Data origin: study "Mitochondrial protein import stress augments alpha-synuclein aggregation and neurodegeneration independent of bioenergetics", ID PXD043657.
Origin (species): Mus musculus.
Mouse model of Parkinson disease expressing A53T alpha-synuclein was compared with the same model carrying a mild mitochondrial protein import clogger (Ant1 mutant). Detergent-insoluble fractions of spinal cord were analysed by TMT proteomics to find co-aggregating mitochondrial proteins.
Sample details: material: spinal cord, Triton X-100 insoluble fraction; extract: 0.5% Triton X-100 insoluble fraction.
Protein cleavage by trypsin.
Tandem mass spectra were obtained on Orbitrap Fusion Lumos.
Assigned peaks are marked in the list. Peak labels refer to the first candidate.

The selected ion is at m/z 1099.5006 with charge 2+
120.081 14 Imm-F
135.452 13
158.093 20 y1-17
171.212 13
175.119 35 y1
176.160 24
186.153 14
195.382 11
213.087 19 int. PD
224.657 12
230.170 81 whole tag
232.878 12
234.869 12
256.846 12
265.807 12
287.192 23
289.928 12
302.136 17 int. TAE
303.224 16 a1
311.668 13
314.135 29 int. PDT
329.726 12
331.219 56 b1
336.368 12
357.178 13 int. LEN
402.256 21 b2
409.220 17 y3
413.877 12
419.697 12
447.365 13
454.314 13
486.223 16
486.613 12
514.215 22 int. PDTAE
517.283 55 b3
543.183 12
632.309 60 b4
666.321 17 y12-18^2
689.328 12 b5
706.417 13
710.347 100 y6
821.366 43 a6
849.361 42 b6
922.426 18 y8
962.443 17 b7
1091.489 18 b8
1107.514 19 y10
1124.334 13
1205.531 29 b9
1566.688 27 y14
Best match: (tmt)-TADDGC(cam)LENAPDTAEFSR
Assignment confidence: 99%
Elemental formula: C87[13C]4H141N24[15N]O36S
Precursor mass error: +3.2 ppm
Backbone bonds with an ion: 13 of 17
Protein match: Neuroendocrine protein 7B2 (Scg5, P12961)
Stretches of unproven order: P11-D12, T13-E15, F16-S17